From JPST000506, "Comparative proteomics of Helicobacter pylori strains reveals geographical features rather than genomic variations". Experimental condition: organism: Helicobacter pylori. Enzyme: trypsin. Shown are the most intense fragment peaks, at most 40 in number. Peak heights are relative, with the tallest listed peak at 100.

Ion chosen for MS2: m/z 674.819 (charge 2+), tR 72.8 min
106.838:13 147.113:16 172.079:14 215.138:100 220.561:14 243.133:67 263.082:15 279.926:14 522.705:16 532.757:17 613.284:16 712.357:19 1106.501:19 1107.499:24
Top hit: LESGSYVYN(deam)STK (75%)
Observed mass: 1347.623 Da
Marked peaks:
y(1)	147.113
a(2)	215.138
b(2)	243.133
y(5)	613.284
y(6)	712.357
y(10)	1106.501
y(10) M+1	1107.499